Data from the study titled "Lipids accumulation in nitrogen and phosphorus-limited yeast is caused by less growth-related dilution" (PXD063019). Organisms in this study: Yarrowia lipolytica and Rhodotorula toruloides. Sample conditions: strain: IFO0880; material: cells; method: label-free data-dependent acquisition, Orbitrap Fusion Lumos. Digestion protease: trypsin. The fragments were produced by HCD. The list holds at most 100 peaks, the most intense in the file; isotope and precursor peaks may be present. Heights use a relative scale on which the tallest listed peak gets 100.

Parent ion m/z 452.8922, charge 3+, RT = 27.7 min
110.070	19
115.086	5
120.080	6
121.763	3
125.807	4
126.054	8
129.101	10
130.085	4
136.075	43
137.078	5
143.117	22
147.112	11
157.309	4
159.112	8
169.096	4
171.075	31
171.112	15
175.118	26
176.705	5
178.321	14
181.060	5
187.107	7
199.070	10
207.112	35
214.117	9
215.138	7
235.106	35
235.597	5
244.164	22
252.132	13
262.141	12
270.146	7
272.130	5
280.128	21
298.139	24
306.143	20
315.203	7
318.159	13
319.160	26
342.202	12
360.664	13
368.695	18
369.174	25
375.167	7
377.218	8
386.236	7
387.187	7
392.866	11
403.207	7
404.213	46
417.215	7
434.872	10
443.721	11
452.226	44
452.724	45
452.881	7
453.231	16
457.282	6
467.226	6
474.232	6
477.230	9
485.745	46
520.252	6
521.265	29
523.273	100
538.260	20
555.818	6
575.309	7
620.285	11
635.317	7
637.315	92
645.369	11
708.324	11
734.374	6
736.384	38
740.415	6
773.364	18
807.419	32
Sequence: ESVAYAVNPNHR - very high, 99%
Mods: none
Calculated mass: 1355.6582 Da
Bonds covered: 7 of 11
Neutral mass: 1355.655 Da
Residues the ladder does not order: E1-V3, P9-H11
Explained peaks:
ion	m/z
y1	175.118
y4	523.273
y4^2+	262.141
y5	637.315
y5^2+	319.160
y6	736.384
y6^2+	368.695
y7	807.419
y7^2+	404.213
y8^2+	485.745
y9^2+	521.265
b4	387.187
y5-17	620.285
y8-17^2+	477.230
b2-18	199.070
b3-18	298.139
b4-18	369.174
int. VA-28	143.117
int. SV-28	159.112
int. SV-18	169.096
int. VA	171.112
int. SV	187.107
int. AY-28	207.112
int. VN	214.117
int. AY	235.106
int. AYA	306.143
H immonium	110.070
Y immonium	136.075
Y immonium isotope	137.078